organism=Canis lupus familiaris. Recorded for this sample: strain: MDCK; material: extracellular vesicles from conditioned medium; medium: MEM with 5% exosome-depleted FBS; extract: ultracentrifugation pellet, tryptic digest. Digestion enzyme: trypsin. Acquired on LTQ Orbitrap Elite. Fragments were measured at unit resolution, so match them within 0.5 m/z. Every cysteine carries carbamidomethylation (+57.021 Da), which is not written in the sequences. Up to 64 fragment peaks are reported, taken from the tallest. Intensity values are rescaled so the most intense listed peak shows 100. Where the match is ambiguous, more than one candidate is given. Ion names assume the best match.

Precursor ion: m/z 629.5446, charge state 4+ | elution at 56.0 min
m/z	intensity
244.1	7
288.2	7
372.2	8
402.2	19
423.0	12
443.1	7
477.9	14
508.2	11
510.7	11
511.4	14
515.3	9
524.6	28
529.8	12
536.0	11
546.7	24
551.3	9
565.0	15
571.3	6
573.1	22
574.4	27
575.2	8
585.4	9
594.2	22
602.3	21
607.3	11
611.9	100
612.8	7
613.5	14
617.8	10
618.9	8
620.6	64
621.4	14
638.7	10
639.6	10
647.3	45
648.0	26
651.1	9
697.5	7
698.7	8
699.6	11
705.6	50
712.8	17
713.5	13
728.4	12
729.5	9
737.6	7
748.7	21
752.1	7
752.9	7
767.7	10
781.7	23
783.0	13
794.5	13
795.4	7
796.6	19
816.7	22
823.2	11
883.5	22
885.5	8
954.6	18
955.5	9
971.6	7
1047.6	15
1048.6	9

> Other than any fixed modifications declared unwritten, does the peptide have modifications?
Negative.

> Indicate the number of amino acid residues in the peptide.
It has 24 residues.

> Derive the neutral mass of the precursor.
2514.149 Da, found by subtracting 1.00728 from the m/z and multiplying the difference by 4.

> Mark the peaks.
244.1 = y2, 402.2 = y4, 574.4 = y6, 737.6 = y7, 794.5 = y8, 954.6 = y9, 477.9 = y9²⁺, 611.9 = y11²⁺, 697.5 = b7, 796.6 = b8, 883.5 = b9, 647.3 = b13²⁺, 781.7 = b15²⁺, 971.6 = b18²⁺, 705.6 = b20³⁺, 712.8 = y13²⁺ or b14²⁺, 575.2 = y6 M+1, 795.4 = y8 M+1, 955.5 = y9 M+1

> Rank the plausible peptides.
1) AVGRLEAVSHASDMHCGYGDSAPK (confidence 0.99)

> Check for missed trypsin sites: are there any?
Yes: after R4 (1 in all).

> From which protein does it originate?
Adenylyl cyclase-associated protein (CAP1, A0A8C0YXX5), residues 14 to 37 (not unique: other genes encoding it, 1).